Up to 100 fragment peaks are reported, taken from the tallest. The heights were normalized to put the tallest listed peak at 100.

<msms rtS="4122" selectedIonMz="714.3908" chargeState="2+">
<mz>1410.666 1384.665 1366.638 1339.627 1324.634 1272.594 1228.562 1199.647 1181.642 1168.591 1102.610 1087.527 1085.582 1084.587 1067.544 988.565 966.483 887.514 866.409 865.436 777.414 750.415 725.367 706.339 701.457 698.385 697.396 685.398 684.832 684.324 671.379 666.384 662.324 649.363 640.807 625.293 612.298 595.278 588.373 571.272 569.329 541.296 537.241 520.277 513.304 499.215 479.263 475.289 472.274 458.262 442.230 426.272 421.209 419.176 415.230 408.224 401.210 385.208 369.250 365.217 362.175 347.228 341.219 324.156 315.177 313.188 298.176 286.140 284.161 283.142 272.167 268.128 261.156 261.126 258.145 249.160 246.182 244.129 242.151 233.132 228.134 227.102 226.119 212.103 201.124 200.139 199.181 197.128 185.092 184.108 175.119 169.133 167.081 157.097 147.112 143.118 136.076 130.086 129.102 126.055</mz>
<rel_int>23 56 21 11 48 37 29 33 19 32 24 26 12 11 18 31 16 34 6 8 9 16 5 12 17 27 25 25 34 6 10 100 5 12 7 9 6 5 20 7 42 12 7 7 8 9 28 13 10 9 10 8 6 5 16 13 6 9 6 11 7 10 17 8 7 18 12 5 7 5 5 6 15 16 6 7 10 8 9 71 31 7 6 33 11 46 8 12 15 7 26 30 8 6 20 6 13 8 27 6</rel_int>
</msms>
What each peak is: {"y(1)+": 147.112, "y(2)+": 246.182, "y(3)+": 347.228, "y(4)+": 475.289, "y(5)+": 588.373, "y(6)+": 701.457, "y(8)+": 887.514, "y(9)+": 988.565, "y(10)+": 1102.610, "y(11)+": 1199.647, "y(1)-H2O+": 129.102, "y(1)-NH3+": 130.086, "y(4)-NH3+": 458.262, "y(10)-H2O+": 1084.587, "y(10)-NH3+": 1085.582, "y(11)-H2O+": 1181.642, "a(2)+": 201.124, "a(3)+": 298.176}
Sequence: IDPNTGEIIQTVK - 0.99
PTMs: none
Theoretical neutral mass: 1426.7668 Da
Precursor error: +0.2 ppm
Intensity explained: 19%
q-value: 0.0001

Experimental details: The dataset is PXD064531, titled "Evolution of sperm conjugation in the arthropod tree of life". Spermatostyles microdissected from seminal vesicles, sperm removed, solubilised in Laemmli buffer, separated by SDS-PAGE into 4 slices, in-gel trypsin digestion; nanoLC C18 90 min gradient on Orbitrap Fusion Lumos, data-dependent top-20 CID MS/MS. Experimental condition: organism: Cuerna striata; material: spermatostyles (pooled from several males); extract: SDS-PAGE gel slice, in-gel tryptic digest; fraction: gel slice 4. Digestion was done with trypsin. Run on Orbitrap Fusion Lumos.